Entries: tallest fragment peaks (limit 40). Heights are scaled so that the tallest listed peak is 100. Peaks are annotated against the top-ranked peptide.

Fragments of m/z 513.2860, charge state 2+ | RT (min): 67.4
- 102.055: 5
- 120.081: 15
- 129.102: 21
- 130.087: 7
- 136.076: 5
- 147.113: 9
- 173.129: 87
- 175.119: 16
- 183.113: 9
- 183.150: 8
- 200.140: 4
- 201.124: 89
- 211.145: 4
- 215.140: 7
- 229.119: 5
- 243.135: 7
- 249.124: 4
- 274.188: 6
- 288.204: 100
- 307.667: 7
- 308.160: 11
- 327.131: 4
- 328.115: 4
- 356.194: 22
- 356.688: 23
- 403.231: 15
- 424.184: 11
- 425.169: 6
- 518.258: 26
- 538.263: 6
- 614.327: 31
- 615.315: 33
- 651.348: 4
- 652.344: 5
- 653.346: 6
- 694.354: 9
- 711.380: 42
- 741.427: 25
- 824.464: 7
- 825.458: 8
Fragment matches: a2 = 173.13; y1 = 175.12; b2-H2O = 183.11; LP-CO internal = 183.15; b2 = 201.12; LP internal = 211.15; DI internal = 229.12; y2 = 288.20; y5^2 = 307.67; PND internal = 327.13; y6^2 = 356.19; y3 = 403.23; PPND internal = 424.18; y5 = 614.33; y6-NH3 = 694.35; y6 = 711.38; y7 = 824.46
Possible peptides:
1) SILPPNDIR as its M+1 isotope (prob. 0.35)
2) SILPPN[+0.9840]DIR (prob. 0.25)
Observed mass: 1024.557 Da (M+1 peak)

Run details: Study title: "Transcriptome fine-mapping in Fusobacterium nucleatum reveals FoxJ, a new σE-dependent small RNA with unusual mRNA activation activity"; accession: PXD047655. Sample from Fusobacterium nucleatum subsp. nucleatum ATCC 23726. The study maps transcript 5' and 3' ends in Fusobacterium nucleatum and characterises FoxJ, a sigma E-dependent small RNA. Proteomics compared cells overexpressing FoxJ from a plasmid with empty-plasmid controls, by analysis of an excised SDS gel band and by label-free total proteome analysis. Protein cleavage by trypsin. Note that the data were acquired on Orbitrap Fusion with HCD fragmentation.